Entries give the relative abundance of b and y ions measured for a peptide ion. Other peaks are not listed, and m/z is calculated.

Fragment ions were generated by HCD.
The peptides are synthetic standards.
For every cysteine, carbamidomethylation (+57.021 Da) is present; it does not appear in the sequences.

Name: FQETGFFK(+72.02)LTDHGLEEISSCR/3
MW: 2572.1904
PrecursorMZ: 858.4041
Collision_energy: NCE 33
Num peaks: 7
175.119 803 y1
276.134 999 b2
311.652 84 y5++
405.177 207 b3
1034.494 275 y17++
1050.488 200 y9
1076.515 155 b18++

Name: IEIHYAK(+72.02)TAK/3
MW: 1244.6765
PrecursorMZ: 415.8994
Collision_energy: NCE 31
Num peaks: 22
147.113 277 y1
218.150 111 y2
243.134 221 b2
247.142 19 b4++
260.160 2 y4++
295.679 9 y5++
319.198 143 y3
364.192 16 b6++
377.211 21 y6++
445.740 999 y7++
464.250 4 b7++
493.277 43 b4
502.282 282 y8++
514.774 2 b8++
519.314 173 y4
566.803 413 y9++
590.351 416 y5
656.340 7 b5
753.414 705 y6
890.473 160 y7
927.493 8 b7
1003.557 2 y8

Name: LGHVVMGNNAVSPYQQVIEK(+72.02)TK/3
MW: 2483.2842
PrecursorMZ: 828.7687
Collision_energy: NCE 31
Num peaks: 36
147.113 318 y1
171.113 43 b2
248.160 268 y2
289.163 11 y4++
308.172 521 b3
407.240 469 b4
448.277 518 y3
461.732 846 b9++
497.250 784 b10++
506.309 577 b5
523.298 34 y8++
577.319 793 y4
590.301 303 b12++
637.349 834 b6
638.827 35 b13++
653.356 892 y10++
690.403 796 y5
694.370 82 b7
696.872 275 y11++
789.472 604 y6
808.413 640 b8
848.417 66 b16++
917.530 540 y7
922.456 373 b9
924.479 29 y16++
993.493 976 b10
1045.589 358 y8
1092.562 484 b11
1157.597 15 y20++
1169.597 10 b21++
1179.594 381 b12
1208.652 295 y9
1305.705 999 y10
1392.737 663 y11
1439.710 52 b14
1491.805 197 y12

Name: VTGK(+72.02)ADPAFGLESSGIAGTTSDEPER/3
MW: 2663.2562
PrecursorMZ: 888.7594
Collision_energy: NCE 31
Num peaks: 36
175.119 522 y1
201.123 172 b2
371.193 48 b7++
401.214 512 y3
417.185 38 y7++
508.756 120 b10++
529.298 138 b5
530.257 259 y4
531.739 29 y10++
565.298 170 b11++
629.819 82 b12++
644.325 244 b6
645.284 130 y5
673.335 116 b13++
732.316 445 y6
812.415 198 b8
833.364 242 y7
837.423 62 b17++
934.411 293 y8
959.483 300 b9
962.450 11 y19++
966.981 36 b20++
991.433 999 y9
1010.977 31 y20++
1016.505 292 b10
1062.470 782 y10
1068.490 6 y21++
1129.589 155 b11
1175.554 218 y11
1232.575 108 y12
1232.577 108 y24++
1345.663 7 b13
1406.639 60 y14
1489.717 169 b15
1535.682 24 y15
1852.856 23 y18

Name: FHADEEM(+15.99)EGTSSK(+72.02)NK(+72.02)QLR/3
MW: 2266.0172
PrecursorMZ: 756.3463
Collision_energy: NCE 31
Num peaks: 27
175.119 999 y1
285.135 256 b2
288.203 163 y2
308.692 47 y4++
356.172 509 b3
365.146 52 b6++
365.714 177 y5++
416.262 204 y3
438.663 73 b7++
471.199 63 b4
503.185 81 b8++
531.695 63 b9++
552.804 57 y8++
600.241 221 b5
616.378 205 y4
729.284 179 b6
730.421 729 y5
876.319 129 b7
930.537 373 y6
1005.362 170 b8
1017.569 280 y7
1062.383 32 b9
1104.601 479 y8
1205.648 196 y9
1262.670 112 y10
1337.495 69 b12
1391.713 30 y11

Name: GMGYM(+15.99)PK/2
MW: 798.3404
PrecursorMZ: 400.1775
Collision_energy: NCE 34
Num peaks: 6
147.113 315 y1
189.069 40 b2
244.166 999 y2
391.201 41 y3
554.264 18 y4
611.286 180 y5

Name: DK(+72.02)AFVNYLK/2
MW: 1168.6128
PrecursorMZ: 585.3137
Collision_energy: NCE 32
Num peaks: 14
147.113 758 y1
260.197 564 y2
316.150 827 b2
374.187 109 b6++
387.187 563 b3
423.260 214 y3
512.261 197 b8++
527.800 80 y8++
534.256 135 b4
537.303 175 y4
636.372 336 y5
747.367 50 b6
783.440 431 y6
854.477 999 y7

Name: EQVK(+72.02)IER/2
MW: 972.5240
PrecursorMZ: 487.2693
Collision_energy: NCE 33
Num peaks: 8
175.119 323 y1
258.108 314 b2
304.162 96 y2
357.177 91 b3
400.213 57 b6++
417.246 171 y3
617.362 999 y4
716.430 392 y5

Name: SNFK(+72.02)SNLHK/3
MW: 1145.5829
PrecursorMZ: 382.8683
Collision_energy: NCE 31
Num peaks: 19
142.589 20 y2++
147.113 521 y1
199.132 38 y3++
202.082 619 b2
256.153 33 y4++
284.172 406 y2
299.669 261 y5++
349.151 153 b3
397.256 117 y3
399.727 452 y6++
473.261 957 y7++
511.299 163 y4
530.283 107 y8++
549.267 54 b4
598.331 999 y5
636.299 7 b5
798.447 204 y6
863.426 2 b7
945.515 7 y7

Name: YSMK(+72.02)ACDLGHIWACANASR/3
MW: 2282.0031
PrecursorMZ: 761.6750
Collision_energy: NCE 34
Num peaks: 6
175.119 999 y1
251.103 199 b2
518.268 116 y5
621.793 166 y11++
767.844 130 b12++
1242.580 208 y11

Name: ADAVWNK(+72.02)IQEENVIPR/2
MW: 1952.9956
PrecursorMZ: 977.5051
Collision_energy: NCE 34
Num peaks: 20
175.119 220 y1
187.071 187 b2
258.108 811 b3
272.172 999 y2
357.177 219 b4
385.256 411 y3
484.324 83 y4
543.256 134 b5
598.367 237 y5
657.299 93 b6
727.410 242 y6
856.452 322 y7
890.449 16 b15++
970.499 42 b8
984.511 857 y8
1097.595 959 y9
1297.711 440 y10
1411.754 596 y11
1569.754 23 b13
1597.833 537 y12